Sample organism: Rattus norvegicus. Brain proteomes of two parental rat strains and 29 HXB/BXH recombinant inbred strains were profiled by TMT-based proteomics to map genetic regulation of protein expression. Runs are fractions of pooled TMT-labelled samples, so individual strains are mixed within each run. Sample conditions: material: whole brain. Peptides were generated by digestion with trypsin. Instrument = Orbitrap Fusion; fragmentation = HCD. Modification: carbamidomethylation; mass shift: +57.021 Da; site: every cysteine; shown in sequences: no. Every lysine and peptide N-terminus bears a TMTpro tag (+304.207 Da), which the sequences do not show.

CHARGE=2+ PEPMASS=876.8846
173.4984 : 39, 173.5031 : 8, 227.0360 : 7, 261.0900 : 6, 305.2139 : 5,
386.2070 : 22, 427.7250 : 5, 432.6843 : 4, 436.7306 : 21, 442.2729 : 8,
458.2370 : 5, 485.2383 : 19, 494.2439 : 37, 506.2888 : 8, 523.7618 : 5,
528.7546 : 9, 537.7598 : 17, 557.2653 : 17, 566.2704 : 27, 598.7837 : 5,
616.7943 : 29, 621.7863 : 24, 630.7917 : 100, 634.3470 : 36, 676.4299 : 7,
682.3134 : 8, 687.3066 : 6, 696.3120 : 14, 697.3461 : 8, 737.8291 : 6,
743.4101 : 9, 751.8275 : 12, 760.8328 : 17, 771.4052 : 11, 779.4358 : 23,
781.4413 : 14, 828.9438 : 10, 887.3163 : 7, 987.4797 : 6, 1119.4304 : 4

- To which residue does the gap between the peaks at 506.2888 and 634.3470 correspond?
  Delta = 128.0582; match: glutamine (Q) (residue mass 128.0586).

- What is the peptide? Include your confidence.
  {"GGSQHTDSGEMEVD": "99%"}

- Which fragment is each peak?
  261.0900 (internal EM), 305.2139 (whole tag), 485.2383 (b7-H2O 2+), 494.2439 (b7 2+), 506.2888 (b3), 528.7546 (b8-H2O 2+), 537.7598 (b8 2+), 557.2653 (b9-H2O 2+), 566.2704 (b9 2+), 621.7863 (b10-H2O 2+), 630.7917 (b10 2+), 634.3470 (b4), 687.3066 (b11-H2O 2+), 696.3120 (b11 2+), 743.4101 (a5), 751.8275 (b12-H2O 2+), 760.8328 (b12 2+), 771.4052 (b5), 987.4797 (b7), 1119.4304 (y10)

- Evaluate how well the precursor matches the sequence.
  Using the theoretical m/z of 876.8869, one obtains an error of -2.7 ppm.

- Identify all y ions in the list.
  y10.

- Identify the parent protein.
  Heat shock 70 kDa protein 4L (Hspa4l, F7F2F3), residues 1004 to 1017.

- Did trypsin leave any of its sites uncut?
  Zero.